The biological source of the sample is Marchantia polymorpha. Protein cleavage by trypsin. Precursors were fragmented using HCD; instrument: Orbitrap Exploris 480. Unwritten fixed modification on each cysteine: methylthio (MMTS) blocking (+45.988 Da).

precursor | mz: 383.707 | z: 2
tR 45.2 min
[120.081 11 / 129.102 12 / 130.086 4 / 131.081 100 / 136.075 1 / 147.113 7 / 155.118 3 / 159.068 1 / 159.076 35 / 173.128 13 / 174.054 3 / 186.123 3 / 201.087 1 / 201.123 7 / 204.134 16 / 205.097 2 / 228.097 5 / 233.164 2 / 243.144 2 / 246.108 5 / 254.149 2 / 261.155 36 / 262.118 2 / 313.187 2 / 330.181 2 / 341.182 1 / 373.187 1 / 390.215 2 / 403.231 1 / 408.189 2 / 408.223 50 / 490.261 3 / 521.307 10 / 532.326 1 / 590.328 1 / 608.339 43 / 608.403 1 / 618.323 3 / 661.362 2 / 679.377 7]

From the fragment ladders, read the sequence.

The precursor sits at m/z 383.707 with charge 2+, so the neutral mass is 765.399 Da.

We read the y series from the C-terminus, starting from water plus a proton (19.018):
y1 147.113: +128.095 = K
y2 204.134: +57.021 = G
y3 261.155: +57.021 = G
y4 408.223: +147.068 = F
y5 521.307: +113.084 = L/I
y6 608.339: +87.032 = S
y7 679.377: +71.038 = A
The gap from the last y ion to the whole peptide (MH+) is 87.03, which corresponds to S

b ions read from the N-terminal end; the starting point is a proton (1.007):
b2 159.076: +158.069 = a gap that may be A + S, or G + T (this step gives no order)
b3 246.108: +87.032 = S

The assignment is SASLFGGK, and calculation gives its mass as 765.402 Da. Telling L from I takes more than these masses.

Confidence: 99%
Fragment annotation: Imm-F 120.081, y(1)-H2O 129.102, y(1)-NH3 130.086, a(2) 131.081, y(1) 147.113, b(2) 159.076, int SL-CO 173.128, y(2)-H2O 186.123, int SL 201.123, y(2) 204.134, int FG 205.097, b(3)-H2O 228.097, y(3)-H2O 243.144, b(3) 246.108, y(3) 261.155, int FGG 262.118, b(4)-H2O 341.182, y(4)-H2O 390.215, y(4) 408.223, y(5) 521.307, y(6)-H2O 590.328, y(6) 608.339, y(7)-H2O 661.362, y(7) 679.377